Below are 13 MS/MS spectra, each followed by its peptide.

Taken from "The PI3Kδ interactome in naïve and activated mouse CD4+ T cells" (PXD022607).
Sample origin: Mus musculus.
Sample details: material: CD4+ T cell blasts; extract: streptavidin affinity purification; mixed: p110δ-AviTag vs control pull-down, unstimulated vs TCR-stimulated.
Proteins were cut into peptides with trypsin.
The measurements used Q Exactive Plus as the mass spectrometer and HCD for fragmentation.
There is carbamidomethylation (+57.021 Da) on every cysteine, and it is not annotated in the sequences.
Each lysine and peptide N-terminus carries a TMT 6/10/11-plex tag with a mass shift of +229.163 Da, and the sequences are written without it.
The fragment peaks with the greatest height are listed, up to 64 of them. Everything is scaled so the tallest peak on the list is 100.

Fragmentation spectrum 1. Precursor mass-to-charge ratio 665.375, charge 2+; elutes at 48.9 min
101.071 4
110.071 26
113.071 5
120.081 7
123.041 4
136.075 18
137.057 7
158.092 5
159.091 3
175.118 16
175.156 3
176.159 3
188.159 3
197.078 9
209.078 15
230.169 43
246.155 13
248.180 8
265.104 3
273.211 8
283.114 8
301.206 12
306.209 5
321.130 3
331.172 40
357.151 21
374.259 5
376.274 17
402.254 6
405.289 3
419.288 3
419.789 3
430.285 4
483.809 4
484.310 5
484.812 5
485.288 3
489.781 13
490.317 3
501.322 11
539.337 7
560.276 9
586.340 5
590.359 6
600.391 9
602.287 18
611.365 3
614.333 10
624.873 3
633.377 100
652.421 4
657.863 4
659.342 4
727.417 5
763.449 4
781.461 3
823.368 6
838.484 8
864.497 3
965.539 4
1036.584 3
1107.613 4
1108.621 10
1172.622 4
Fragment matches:
- 136.075: imm. Y
- 230.169: whole tag
- 273.211: a1
- 301.206: b1
- 374.259: a2
- 376.274: y1
- 402.254: b2
- 485.288: b3-CH4SO
- 539.337: y2
- 614.333: b4-CH4SO
- 633.377: p-CH4SO^2
- 652.421: y3
- 727.417: b5-CH4SO
- 763.449: y4-H2O
- 781.461: y4
- 864.497: y5-CH4SO
Best candidate: ATM(+15.99)ELYK
Match probability: 0.90
Chemical formula: C54[13C]8H102N10[15N]2O17S
Explained intensity: 40%
Bonds covered: 6 of 6

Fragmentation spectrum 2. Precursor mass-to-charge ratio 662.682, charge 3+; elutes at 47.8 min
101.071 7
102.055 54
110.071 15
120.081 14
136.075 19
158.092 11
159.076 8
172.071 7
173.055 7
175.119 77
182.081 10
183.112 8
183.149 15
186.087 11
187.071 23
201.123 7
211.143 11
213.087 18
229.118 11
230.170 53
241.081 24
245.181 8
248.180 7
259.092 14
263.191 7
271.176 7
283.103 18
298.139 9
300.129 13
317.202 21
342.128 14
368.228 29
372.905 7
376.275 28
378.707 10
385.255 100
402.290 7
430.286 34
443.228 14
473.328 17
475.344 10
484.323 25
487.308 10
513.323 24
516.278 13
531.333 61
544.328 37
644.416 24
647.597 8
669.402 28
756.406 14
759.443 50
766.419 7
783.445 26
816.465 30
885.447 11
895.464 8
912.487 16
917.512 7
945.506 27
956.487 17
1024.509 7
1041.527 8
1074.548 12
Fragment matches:
- 101.071: imm. Q
- 102.055: imm. E
- 158.092: y1-NH3
- 159.076: internal GE-CO
- 172.071: internal NG
- 173.055: internal DG
- 175.119: y1
- 183.149: internal PL-CO
- 186.087: internal GQ
- 187.071: internal GE
- 201.123: internal LD-CO
- 211.143: internal PL
- 229.118: internal LD
- 230.170: whole tag
- 241.081: internal EE-H2O
- 259.092: internal EE
- 271.176: y2-NH3
- 300.129: internal NGQ
- 317.202: b1
- 368.228: y3-NH3
- 385.255: y3
- 402.290: a2
- 430.286: b2
- 484.323: y4
- 513.323: b3-H2O
- 531.333: b3
- 644.416: b4
- 669.402: y6
- 759.443: b5
- 766.419: y7-NH3
- 783.445: y7
- 816.465: b6
- 895.464: y8-NH3
- 912.487: y8
- 917.512: a7
- 945.506: b7
- 1024.509: y9-NH3
- 1041.527: y9
- 1074.548: b8
Best candidate: SLTLDGEEENGQVPLR
Match probability: 0.99
Chemical formula: C81[13C]4H141N22[15N]O31
Explained intensity: 73%
Bonds covered: 13 of 15

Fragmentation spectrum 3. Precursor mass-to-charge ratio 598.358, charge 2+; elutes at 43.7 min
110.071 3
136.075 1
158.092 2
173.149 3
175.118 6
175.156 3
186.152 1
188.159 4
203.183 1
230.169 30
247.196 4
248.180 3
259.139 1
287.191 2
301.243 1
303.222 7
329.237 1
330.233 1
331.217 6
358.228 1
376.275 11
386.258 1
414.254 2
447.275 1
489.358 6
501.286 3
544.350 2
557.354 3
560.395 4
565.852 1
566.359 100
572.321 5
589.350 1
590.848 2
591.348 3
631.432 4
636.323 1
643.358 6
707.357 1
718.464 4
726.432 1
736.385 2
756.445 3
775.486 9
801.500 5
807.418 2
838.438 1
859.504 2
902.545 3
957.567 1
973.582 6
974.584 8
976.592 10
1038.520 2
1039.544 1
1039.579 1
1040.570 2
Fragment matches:
- 230.169: whole tag
- 303.222: a1
- 331.217: b1
- 376.275: y1
- 414.254: b2-CH4SO
- 489.358: y2
- 501.286: b3-CH4SO
- 560.395: y3
- 566.359: p-CH4SO^2
- 572.321: b4-CH4SO
- 589.350: p-H2O^2
- 631.432: y4
- 636.323: b4
- 643.358: b5-CH4SO
- 707.357: b5
- 718.464: y5
- 756.445: b6-CH4SO
- 801.500: y6-CH4SO
Best candidate: TM(+15.99)SAALK
Match probability: 0.99
Chemical formula: C46[13C]8H96N10[15N]2O15S
Explained intensity: 66%
Bonds covered: 6 of 6

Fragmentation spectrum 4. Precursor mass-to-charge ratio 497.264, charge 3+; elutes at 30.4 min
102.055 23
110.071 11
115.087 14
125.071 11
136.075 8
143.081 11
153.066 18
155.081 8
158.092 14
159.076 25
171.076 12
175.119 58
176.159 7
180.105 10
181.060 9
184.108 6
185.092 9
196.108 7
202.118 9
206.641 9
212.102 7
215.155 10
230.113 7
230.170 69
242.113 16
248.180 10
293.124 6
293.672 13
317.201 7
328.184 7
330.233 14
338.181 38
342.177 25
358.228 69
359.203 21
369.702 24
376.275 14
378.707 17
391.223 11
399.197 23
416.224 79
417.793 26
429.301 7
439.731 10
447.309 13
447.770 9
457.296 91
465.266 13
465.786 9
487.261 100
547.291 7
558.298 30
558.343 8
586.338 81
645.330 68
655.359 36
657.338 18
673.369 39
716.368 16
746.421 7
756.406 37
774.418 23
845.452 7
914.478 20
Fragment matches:
- 102.055: imm. E
- 115.087: internal AA-CO
- 143.081: internal AA
- 155.081: internal GP
- 158.092: y1-NH3
- 159.076: internal AS
- 175.119: y1
- 180.105: y3^2
- 185.092: internal PS
- 212.102: internal ASA-H2O
- 230.113: internal ASA
- 230.170: whole tag
- 242.113: internal GPS
- 330.233: a1
- 342.177: y3-NH3
- 358.228: b1
- 359.203: y3
- 399.197: y4-NH3
- 416.224: y4
- 429.301: a2
- 457.296: b2
- 487.261: y5
- 558.298: y6
- 558.343: a3
- 586.338: b3
- 645.330: y7
- 655.359: b4-H2O
- 673.369: b4
- 716.368: y8
- 746.421: a5
- 756.406: b5-H2O
- 774.418: b5
- 845.452: b6
- 914.478: b7-H2O
Best candidate: QVESTASAAGPSR
Match probability: 0.99
Chemical formula: C58[13C]4H105N18[15N]O23
Explained intensity: 74%
Bonds covered: 11 of 12

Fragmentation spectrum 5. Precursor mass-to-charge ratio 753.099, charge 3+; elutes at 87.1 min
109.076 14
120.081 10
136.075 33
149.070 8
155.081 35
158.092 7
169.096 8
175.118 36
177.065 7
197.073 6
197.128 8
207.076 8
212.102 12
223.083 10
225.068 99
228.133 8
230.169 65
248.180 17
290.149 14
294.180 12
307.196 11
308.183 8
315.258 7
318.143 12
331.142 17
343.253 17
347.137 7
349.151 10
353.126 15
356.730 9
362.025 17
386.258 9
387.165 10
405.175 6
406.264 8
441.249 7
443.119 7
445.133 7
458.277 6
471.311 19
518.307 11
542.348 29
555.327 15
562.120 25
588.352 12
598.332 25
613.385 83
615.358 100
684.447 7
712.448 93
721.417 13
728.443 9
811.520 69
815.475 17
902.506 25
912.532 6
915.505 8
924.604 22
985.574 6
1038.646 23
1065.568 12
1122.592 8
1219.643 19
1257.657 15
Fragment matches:
- 120.081: imm. F
- 136.075: imm. Y
- 155.081: internal PG
- 158.092: y1-NH3
- 175.118: y1
- 197.128: internal PV
- 212.102: internal NP
- 228.133: internal LN
- 230.169: whole tag
- 294.180: internal PPV
- 308.183: y5^2
- 315.258: a1
- 318.143: internal PGY
- 343.253: b1
- 405.175: internal PGYS
- 441.249: internal PPVF
- 471.311: b2
- 518.307: y4
- 542.348: b3
- 598.332: y5-NH3
- 613.385: b4
- 615.358: y5
- 712.448: b5
- 728.443: y6
- 811.520: b6
- 815.475: y7
- 902.506: y8
- 924.604: b7
- 1038.646: b8
- 1065.568: y9
- 1122.592: y10
- 1219.643: y11
Best candidate: LQAAVVLNPGYSSIPPVFR
Match probability: 0.99
Chemical formula: C103[13C]4H170N25[15N]O27
Explained intensity: 66%
Bonds covered: 16 of 18

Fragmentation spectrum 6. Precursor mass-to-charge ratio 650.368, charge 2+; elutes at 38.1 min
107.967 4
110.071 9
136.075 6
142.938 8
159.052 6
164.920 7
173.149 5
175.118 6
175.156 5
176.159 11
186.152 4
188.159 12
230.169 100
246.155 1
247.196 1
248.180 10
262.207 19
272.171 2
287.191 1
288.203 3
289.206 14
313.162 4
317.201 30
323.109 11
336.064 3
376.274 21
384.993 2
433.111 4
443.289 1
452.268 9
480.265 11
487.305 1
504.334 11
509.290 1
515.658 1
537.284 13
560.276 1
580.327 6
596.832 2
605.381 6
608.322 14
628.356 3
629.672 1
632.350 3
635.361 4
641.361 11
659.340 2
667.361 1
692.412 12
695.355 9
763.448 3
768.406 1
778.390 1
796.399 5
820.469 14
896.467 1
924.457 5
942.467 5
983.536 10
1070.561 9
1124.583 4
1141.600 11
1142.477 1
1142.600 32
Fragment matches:
- 136.075: imm. Y
- 230.169: whole tag
- 289.206: a1
- 317.201: b1
- 376.274: y1
- 452.268: a2
- 480.265: b2
- 487.305: y2-NH3
- 504.334: y2
- 509.290: a3
- 537.284: b3
- 580.327: a4
- 605.381: y3
- 608.322: b4
- 641.361: p-H2O^2
- 667.361: a5
- 692.412: y4
- 695.355: b5
- 763.448: y5
- 768.406: a6
- 778.390: b6-H2O
- 796.399: b6
- 820.469: y6
- 896.467: a7
- 924.457: b7
- 983.536: y7
Best candidate: SYGASTQK
Match probability: 0.99
Chemical formula: C51[13C]8H96N12[15N]2O18
Explained intensity: 59%
Bonds covered: 7 of 7

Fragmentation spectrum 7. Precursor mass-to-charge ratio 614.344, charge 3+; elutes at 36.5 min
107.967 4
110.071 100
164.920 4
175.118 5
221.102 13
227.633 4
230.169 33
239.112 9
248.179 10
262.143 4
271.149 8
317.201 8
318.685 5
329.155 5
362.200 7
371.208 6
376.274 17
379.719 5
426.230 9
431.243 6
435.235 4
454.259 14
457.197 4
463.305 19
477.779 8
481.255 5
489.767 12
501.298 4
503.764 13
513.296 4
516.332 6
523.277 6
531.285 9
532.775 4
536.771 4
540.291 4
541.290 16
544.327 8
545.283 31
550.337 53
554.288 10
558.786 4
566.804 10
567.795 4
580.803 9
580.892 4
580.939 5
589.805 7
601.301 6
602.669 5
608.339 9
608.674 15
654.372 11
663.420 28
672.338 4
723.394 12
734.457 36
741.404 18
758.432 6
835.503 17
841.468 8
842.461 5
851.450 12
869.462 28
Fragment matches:
- 110.071: imm. H
- 221.102: internal HT-H2O
- 227.633: b2^2
- 230.169: whole tag
- 239.112: internal HT
- 262.143: b3-H2O^2
- 271.149: b3^2
- 317.201: b1
- 318.685: b4-H2O^2
- 362.200: b5-H2O^2
- 371.208: b5^2
- 376.274: y1
- 426.230: b6-H2O^2
- 435.235: b6^2
- 454.259: b2
- 463.305: y2
- 477.779: y7-H2O^2
- 503.764: b7^2
- 513.296: a3
- 523.277: b3-H2O
- 541.290: b3
- 545.283: b8-H2O^2
- 550.337: y3
- 554.288: b8^2
- 580.803: b9-H2O^2
- 589.805: b9^2
- 608.339: p-H2O^3
- 608.674: p-NH3^3
- 654.372: b4
- 663.420: y4
- 723.394: b5-H2O
- 734.457: y5
- 741.404: b5
- 835.503: y6
- 841.468: a6
- 851.450: b6-H2O
- 869.462: b6
Best candidate: SHSLSQHTAISSK
Match probability: 0.99
Chemical formula: C73[13C]8H135N21[15N]2O25
Explained intensity: 80%
Bonds covered: 12 of 12

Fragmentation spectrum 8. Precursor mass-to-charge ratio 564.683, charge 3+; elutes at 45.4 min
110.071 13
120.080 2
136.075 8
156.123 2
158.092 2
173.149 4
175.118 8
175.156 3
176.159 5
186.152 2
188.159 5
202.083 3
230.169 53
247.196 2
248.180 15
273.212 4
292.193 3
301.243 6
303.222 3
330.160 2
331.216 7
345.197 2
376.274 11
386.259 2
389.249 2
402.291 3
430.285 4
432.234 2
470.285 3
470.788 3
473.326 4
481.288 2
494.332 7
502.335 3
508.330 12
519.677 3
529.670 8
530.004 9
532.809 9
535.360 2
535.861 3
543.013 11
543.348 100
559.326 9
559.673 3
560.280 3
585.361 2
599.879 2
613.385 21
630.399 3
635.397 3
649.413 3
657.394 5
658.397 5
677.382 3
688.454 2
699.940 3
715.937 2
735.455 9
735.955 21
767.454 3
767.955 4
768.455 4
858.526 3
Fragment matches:
- 230.169: whole tag
- 303.222: a1
- 331.216: b1
- 376.274: y1
- 402.291: a2
- 430.285: b2
- 508.330: b5^2
- 543.348: p-CH4SO^3
- 559.326: b3
- 585.361: b7^2
- 613.385: y4-CH4SO
- 630.399: a4
- 658.397: b4
- 677.382: y4
Best candidate: TVEVKPGM(+15.99)K
Match probability: 0.90
Chemical formula: C67[13C]12H137N14[15N]3O20S
Explained intensity: 50%
Bonds covered: 7 of 8

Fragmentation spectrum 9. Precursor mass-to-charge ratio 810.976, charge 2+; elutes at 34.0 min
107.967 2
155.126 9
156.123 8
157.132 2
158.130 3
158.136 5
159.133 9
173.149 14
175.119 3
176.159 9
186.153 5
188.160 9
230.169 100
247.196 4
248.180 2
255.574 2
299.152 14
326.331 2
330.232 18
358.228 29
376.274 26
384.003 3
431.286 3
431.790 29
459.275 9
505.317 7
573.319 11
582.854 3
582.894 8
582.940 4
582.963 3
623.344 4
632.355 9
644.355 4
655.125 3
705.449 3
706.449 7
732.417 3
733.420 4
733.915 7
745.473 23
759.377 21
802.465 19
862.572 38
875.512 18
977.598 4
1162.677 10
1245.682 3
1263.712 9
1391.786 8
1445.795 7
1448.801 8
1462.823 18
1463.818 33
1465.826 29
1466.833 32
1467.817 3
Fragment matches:
- 230.169: whole tag
- 330.232: a1
- 358.228: b1
- 376.274: y1
- 431.286: a2
- 459.275: b2
- 505.317: y2
- 573.319: b3
- 623.344: b7^2
- 644.355: b4
- 759.377: b5
- 802.465: p-NH3^2
- 862.572: y3
- 977.598: y4
- 1162.677: y6
- 1245.682: b7
Best candidate: QTNADKEK
Match probability: 0.99
Chemical formula: C61[13C]12H124N15[15N]3O22
Explained intensity: 45%
Bonds covered: 7 of 7

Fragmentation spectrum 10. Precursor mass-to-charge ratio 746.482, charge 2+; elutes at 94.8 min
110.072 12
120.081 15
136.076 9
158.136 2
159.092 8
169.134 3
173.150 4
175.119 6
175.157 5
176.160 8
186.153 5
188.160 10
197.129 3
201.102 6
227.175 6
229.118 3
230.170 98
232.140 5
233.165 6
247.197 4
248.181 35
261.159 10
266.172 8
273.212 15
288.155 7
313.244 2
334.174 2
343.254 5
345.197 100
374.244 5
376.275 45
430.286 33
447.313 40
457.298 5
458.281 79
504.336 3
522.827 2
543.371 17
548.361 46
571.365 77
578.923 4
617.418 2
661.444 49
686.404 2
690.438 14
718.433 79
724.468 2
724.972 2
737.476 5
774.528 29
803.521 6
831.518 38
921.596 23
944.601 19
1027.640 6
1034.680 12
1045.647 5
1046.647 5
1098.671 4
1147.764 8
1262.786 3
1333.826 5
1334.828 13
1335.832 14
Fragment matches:
- 120.081: imm. F
- 227.175: internal LL
- 230.170: whole tag
- 233.165: internal LF-CO
- 261.159: internal LF
- 345.197: b1
- 374.244: internal LLF
- 376.275: y1
- 430.286: a2
- 447.313: y2
- 458.281: b2
- 543.371: a3
- 548.361: y3
- 571.365: b3
- 661.444: y4
- 690.438: a4
- 718.433: b4
- 737.476: p-H2O^2
- 774.528: y5
- 803.521: a5
- 831.518: b5
- 921.596: y6
- 944.601: b6
- 1027.640: b7-H2O
- 1034.680: y7
- 1045.647: b7
- 1046.647: b7 M+1
- 1098.671: b8-H2O
- 1147.764: y8
Best candidate: DLLFILTAK
Match probability: 0.99
Chemical formula: C66[13C]8H124N12[15N]2O17
Explained intensity: 80%
Bonds covered: 8 of 8

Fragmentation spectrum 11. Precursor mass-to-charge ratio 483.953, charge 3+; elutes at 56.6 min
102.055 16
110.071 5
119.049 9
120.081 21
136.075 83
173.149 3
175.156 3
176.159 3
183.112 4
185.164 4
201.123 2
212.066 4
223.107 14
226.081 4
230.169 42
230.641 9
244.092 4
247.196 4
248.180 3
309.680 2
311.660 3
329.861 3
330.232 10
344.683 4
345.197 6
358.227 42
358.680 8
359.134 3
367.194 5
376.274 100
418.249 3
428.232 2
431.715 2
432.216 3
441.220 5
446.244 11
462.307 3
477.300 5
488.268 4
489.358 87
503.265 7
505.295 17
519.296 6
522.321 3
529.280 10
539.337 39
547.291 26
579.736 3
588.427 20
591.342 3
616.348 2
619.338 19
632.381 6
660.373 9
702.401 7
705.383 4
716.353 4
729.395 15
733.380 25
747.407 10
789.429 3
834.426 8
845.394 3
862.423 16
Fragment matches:
- 102.055: imm. E
- 120.081: imm. F
- 226.081: internal NE-H2O
- 230.169: whole tag
- 244.092: internal NE
- 330.232: a1
- 358.227: b1
- 376.274: y1
- 477.300: a2
- 488.268: b2-NH3
- 489.358: y2
- 505.295: b2
- 588.427: y3
- 591.342: a3
- 619.338: b3
- 705.383: a4
- 716.353: b4-NH3
- 733.380: b4
- 834.426: a5
- 845.394: b5-NH3
- 862.423: b5
Best candidate: QFNNEVLK
Match probability: 0.99
Chemical formula: C60[13C]8H110N14[15N]2O18
Explained intensity: 56%
Bonds covered: 7 of 7

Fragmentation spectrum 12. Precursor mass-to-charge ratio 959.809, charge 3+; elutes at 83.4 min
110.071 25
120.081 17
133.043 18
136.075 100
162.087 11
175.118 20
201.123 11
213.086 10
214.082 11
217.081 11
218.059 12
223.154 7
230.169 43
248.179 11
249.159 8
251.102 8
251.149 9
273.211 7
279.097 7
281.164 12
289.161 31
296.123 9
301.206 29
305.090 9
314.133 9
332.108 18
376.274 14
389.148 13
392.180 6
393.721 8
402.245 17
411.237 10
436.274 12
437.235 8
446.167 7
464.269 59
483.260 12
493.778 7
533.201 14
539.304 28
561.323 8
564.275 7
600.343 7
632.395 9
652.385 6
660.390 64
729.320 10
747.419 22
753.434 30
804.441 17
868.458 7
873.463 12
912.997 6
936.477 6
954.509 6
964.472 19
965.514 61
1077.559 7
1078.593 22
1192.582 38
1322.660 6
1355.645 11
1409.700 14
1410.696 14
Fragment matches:
- 110.071: imm. H
- 133.043: imm. C(cam)
- 136.075: imm. Y
- 175.118: y1
- 201.123: internal LS
- 213.086: internal PD
- 217.081: internal SE
- 218.059: internal GC
- 223.154: internal IH-CO
- 230.169: whole tag
- 251.102: internal DY-CO
- 251.149: internal IH
- 273.211: a1
- 279.097: internal DY
- 289.161: y3
- 296.123: internal PDT-H2O
- 301.206: b1
- 305.090: internal SGC
- 314.133: internal PDT
- 332.108: internal SED
- 389.148: internal CLD
- 392.180: internal LDY
- 402.245: y4
- 436.274: a2
- 446.167: internal GCLD
- 464.269: b2
- 483.260: y9^2
- 539.304: y5
- 561.323: b3
- 564.275: internal PDTIH
- 632.395: a4
- 652.385: y6
- 660.390: b4
- 747.419: b5
- 753.434: y7
- 804.441: b6
- 868.458: y8
- 936.477: a7
- 964.472: b7
- 965.514: y9
- 1077.559: b8
- 1078.593: y10
- 1192.582: b9
- 1322.660: y12
- 1355.645: b10
- 1409.700: y13
- 1410.696: y13 M+1
Best candidate: AYPVSGCLDYLSEDLPDTIHIGGR
Match probability: 0.99
Chemical formula: C124[13C]4H198N31[15N]O41S
Explained intensity: 84%
Bonds covered: 21 of 23

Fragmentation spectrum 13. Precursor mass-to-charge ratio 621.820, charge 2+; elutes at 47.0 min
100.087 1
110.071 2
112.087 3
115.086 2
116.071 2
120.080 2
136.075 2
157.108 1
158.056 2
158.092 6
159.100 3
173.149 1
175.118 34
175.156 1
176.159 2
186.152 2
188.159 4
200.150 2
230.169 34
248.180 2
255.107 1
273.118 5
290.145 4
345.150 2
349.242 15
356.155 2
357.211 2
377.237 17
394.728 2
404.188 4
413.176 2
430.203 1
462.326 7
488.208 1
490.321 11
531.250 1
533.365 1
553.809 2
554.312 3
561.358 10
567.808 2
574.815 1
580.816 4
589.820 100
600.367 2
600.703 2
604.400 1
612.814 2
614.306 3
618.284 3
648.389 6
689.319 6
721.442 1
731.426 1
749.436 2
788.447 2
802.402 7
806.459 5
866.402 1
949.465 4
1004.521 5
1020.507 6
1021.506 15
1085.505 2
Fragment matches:
- 112.087: imm. R-NH3
- 120.080: imm. F
- 157.108: y1-H2O
- 158.092: y1-NH3
- 175.118: y1
- 230.169: whole tag
- 273.118: y2-NH3
- 290.145: y2
- 349.242: a1
- 377.237: b1
- 430.203: y4-CH4SO
- 462.326: a2
- 490.321: b2
- 531.250: y5-CH4SO
- 533.365: a3
- 561.358: b3
- 589.820: p-CH4SO^2
- 612.814: p-H2O^2
- 618.284: y6-CH4SO
- 648.389: b4
- 689.319: y7-CH4SO
- 721.442: a5
- 731.426: b5-H2O
- 749.436: b5
- 788.447: b6-H2O
- 802.402: y8-CH4SO
- 806.459: b6
- 866.402: y8
- 1004.521: b8-CH4SO
Best candidate: FIASTGM(+15.99)DR
Match probability: 0.99
Chemical formula: C50[13C]4H88N13[15N]O17S
Explained intensity: 76%
Bonds covered: 8 of 8